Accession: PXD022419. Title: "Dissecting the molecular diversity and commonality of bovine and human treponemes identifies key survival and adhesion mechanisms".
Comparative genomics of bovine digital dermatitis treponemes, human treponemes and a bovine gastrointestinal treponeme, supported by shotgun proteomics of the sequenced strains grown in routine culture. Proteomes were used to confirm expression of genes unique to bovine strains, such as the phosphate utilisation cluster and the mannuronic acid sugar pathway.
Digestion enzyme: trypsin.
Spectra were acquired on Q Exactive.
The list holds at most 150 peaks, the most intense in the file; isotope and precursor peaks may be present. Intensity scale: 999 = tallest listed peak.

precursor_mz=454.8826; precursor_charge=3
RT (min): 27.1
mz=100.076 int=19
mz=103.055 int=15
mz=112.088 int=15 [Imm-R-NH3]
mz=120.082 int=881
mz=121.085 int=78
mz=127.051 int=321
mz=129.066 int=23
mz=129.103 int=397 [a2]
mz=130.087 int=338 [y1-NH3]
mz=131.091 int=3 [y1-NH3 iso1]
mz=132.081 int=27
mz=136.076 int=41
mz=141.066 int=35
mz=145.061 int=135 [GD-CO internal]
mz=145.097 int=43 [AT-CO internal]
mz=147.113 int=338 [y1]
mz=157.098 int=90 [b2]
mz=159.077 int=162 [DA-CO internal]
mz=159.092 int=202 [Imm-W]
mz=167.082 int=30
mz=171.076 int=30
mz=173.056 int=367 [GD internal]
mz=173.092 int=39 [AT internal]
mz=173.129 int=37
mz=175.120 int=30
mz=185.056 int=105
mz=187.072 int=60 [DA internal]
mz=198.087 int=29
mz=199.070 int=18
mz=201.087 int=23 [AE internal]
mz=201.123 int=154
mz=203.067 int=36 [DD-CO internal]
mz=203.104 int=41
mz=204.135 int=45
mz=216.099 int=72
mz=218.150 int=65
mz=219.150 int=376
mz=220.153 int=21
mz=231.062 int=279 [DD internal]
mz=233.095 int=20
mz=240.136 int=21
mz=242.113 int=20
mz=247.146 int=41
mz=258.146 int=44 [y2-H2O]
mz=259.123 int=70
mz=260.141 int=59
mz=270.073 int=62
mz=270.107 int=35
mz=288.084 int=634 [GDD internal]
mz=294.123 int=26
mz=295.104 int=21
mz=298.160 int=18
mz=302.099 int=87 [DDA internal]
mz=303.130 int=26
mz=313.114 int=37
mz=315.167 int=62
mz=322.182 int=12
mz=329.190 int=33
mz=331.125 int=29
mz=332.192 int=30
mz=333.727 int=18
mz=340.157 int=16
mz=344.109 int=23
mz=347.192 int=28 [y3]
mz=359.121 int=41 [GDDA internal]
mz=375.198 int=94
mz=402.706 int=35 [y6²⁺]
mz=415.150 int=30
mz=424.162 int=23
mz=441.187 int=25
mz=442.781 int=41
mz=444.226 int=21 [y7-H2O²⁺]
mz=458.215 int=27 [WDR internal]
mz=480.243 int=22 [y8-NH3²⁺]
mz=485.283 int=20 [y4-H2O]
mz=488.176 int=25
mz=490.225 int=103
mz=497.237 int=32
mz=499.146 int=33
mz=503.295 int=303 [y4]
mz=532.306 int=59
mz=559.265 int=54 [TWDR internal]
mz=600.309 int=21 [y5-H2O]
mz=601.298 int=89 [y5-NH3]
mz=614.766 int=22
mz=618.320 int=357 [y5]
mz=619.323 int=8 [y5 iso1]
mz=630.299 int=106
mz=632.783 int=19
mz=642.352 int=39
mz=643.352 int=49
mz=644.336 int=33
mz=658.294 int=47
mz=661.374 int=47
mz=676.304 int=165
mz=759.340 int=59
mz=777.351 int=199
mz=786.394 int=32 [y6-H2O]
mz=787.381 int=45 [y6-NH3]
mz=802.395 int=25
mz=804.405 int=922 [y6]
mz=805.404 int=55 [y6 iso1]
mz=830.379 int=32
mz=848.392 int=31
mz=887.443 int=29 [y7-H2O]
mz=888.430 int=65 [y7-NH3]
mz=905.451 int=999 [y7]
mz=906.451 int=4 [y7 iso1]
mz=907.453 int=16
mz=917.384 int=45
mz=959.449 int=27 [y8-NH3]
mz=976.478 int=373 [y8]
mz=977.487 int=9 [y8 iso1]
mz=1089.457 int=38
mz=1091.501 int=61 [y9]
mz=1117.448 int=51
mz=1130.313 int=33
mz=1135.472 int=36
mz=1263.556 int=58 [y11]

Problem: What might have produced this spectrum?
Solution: VGDDATWDRAEK (confidence 0.99)